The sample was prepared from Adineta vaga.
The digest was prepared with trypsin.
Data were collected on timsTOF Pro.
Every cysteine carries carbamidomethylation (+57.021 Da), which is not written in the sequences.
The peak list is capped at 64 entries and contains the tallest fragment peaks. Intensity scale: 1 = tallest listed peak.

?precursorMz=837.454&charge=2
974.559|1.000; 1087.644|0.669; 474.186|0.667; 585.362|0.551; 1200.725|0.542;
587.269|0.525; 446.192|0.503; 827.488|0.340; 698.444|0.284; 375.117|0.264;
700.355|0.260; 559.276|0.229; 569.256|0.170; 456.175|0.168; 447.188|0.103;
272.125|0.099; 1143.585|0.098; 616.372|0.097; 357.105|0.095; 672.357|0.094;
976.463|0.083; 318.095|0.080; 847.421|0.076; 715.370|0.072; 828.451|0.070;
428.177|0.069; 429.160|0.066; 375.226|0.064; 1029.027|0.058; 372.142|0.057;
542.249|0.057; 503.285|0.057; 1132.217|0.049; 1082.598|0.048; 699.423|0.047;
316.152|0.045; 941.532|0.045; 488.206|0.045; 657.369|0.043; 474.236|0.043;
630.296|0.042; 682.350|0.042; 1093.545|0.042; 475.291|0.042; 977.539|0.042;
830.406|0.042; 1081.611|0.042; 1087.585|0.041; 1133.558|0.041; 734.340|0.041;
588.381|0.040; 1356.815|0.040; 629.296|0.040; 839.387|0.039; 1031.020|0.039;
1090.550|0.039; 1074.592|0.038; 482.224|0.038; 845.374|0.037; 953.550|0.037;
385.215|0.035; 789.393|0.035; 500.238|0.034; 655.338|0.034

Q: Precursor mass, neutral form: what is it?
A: The calculation (m/z − 1.00728) × 2 returns 1672.893 Da.

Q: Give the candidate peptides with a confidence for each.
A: SDDGVIIFELPIDLK (secure)

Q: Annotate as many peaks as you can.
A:
375.23 y3
585.36 y5
698.44 y6
827.49 y7
974.56 y8
1087.64 y9
1200.73 y10
1356.82 y12
318.10 b3
375.12 b4
474.19 b5
587.27 b6
700.36 b7
847.42 b8
976.46 b9
357.11 b4-H2O
456.18 b5-H2O
569.26 b6-H2O
682.35 b7-H2O
446.19 a5
559.28 a6
672.36 a7
828.45 prec-H2O++
272.13 internal DGV
503.29 internal IIFE

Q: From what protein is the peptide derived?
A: NmrA-like family domain-containing protein 1 (B3G476), residues 63 to 77.

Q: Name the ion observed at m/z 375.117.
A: The ion at m/z 375.117 is b4, corresponding to the first 4 residues (SDDG), charge 1+.